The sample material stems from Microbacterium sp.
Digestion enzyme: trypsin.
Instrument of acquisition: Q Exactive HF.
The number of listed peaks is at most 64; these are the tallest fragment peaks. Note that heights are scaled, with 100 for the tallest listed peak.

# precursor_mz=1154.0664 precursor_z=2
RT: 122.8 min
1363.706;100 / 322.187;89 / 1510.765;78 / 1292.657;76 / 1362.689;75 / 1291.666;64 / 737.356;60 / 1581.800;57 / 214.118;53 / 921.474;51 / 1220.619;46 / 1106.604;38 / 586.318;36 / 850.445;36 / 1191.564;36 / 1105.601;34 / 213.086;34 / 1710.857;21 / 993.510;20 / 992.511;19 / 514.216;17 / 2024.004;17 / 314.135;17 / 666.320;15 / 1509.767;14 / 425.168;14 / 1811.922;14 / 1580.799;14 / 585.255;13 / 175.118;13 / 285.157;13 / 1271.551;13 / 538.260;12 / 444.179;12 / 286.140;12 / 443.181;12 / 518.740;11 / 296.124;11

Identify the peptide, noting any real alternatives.
VNAPDTEAFAADLAALAQTDFR
Confidence in the match: 99%
Other candidates: n/a

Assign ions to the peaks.
y_2 322.187; y_13 1362.689; y_12 1291.666; y_6 737.356; b_2 214.118; y_8 921.474; y_11 1220.619; y_10 isotope 1106.604; y_7 850.445; y_10 1105.601; int PD 213.086; y_9 isotope 993.510; y_9 992.511; int PDTEA 514.216; int PDT 314.135; y_5 666.320; y_14 1509.767; y_15 1580.799; y_1 175.118; b_3 285.157; y_4 538.260; int PDT-H2O 296.124

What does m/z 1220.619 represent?
m/z 1220.619: y_11, the last 11 residues (DLAALAQTDFR), charge 1+.

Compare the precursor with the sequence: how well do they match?
+0.2 ppm, based on a calculated m/z of 1154.0662.